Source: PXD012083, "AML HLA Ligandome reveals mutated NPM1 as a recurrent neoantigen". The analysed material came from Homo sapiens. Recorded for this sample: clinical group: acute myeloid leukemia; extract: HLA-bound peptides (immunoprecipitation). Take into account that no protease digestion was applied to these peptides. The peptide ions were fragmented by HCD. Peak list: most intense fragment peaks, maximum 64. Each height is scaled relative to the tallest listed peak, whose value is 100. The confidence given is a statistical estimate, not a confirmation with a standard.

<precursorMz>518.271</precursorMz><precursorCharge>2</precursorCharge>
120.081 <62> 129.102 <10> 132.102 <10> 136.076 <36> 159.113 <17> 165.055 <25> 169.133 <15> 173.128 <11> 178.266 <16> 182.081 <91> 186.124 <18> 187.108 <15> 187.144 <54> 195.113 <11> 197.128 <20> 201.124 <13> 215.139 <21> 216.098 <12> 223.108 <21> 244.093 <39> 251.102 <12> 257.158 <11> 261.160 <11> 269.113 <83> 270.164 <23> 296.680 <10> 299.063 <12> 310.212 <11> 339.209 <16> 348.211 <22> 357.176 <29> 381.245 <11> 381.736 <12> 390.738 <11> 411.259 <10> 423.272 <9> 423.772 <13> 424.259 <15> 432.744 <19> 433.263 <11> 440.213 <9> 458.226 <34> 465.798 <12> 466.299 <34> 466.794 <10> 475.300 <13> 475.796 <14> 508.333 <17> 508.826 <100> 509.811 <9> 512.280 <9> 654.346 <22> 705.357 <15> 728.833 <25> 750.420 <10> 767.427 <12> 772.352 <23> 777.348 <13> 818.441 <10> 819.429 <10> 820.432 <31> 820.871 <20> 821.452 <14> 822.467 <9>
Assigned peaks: 182.08 y1, 269.11 y2, 244.09 b2, 357.18 b3, 458.23 b4, 654.35 b6, 767.43 b7, 251.10 y2-H2O, 440.21 b4-H2O, 216.10 a2, 310.21 PVL internal, 411.26 ITPV internal, 136.08 Imm-Y
ID: NEITPVLSY [high]
Modifications: none
Calculated mass: 1034.5284 Da
Cleavages seen: 6 of 8
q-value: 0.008
Protein: Reduced folate transporter (SLC19A1, P41440)
Species: Homo sapiens
Measured neutral mass: 1034.527 Da
Order not shown by the fragments: N1-E2, P5-V6